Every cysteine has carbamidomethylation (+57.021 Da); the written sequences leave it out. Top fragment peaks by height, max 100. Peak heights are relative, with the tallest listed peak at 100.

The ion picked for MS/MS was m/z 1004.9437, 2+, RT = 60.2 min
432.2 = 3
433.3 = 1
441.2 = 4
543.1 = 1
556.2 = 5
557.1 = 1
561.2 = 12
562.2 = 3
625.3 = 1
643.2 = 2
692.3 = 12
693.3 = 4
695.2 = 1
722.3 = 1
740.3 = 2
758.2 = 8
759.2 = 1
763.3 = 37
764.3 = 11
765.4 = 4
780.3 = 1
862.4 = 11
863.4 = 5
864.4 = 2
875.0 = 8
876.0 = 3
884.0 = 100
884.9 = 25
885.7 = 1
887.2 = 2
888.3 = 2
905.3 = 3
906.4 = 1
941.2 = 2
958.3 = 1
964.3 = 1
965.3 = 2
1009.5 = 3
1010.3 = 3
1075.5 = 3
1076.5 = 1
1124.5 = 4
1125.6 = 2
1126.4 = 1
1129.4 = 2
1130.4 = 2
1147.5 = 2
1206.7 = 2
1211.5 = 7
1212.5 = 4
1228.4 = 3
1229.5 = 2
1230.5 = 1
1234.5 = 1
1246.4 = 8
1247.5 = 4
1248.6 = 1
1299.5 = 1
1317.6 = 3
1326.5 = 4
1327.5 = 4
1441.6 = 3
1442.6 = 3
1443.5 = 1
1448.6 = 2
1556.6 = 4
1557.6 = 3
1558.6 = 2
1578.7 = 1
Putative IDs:
#1 ELPLDDDSDFVAMEQER (99%)
Mods: none | Monoisotopic mass: 2007.8732 Da | Intensity explained: 72% | Bond coverage: 12 of 16 | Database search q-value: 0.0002 | Observed mass: 2007.873 Da | Residues whose order the peaks leave open: E1-L2, P3-L4, Q15-R17
Fragment assignments: y3 at 432.2, y3 isotope at 433.3, y4 at 561.2, y4 isotope at 562.2, y5 at 692.3, y5 isotope at 693.3, y6 at 763.3, y6 isotope at 764.3, y7 at 862.4, y7 isotope at 863.4, y15-H2O++ at 875.0, y15++ at 884.0, y8 at 1009.5, y9 at 1124.5, y9 isotope at 1125.6, b10-H2O at 1129.4, b10-NH3 at 1130.4, b10 at 1147.5, y10 at 1211.5, y10 isotope at 1212.5, b11-H2O at 1228.4, b11 at 1246.4, b11 isotope at 1247.5, b12 at 1317.6, y11 at 1326.5, y12 at 1441.6, y12 isotope at 1442.6, b13 at 1448.6, y13 at 1556.6, y13 isotope at 1557.6

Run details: The sample was taken from Trypanosoma cruzi Dm28c. Digestion of the proteins employed trypsin. Instrument | LTQ Orbitrap XL ETD. Expect fragment mass errors of up to 0.5 m/z.